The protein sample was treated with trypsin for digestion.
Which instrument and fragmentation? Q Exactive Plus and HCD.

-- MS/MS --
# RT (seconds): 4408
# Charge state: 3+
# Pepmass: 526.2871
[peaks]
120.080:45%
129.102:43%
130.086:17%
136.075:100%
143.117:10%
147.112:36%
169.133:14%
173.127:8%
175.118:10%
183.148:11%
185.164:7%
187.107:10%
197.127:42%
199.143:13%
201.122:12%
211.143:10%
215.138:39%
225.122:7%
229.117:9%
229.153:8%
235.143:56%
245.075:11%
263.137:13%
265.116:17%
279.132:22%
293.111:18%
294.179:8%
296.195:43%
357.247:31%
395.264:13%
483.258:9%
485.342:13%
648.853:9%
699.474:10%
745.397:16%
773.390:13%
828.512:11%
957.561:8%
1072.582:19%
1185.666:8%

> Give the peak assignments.
147.112 is y1 +K, 357.247 is y3 +PL, 485.342 is y4 +K, 699.474 is y6 +TL, 828.512 is y7 +E, 957.561 is y8 +E, 1072.582 is y9 +D, 1185.666 is y10 +L, 263.137 is b2 +VY, 129.102 is y1-H2O, 130.086 is y1-NH3, 648.853 is y11-H2O++, 235.143 is a2, 183.148 is int PL-CO, 197.127 is int TL-H2O, 201.122 is int LD-CO, 211.143 is int PL, 215.138 is int TL, 229.117 is int LD, 245.075 is int DE, 265.116 is int YE-CO, 293.111 is int YE, 136.075 is Y immonium

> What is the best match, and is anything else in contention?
{"VYELDEETLKPLK": 0.99}

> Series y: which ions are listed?
y1, y3, y4, y6, y7, y8, y9 and y10.

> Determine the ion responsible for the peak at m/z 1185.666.
m/z 1185.666 corresponds to y10, i.e. the last 10 residues (LDEETLKPLK), charge 1+.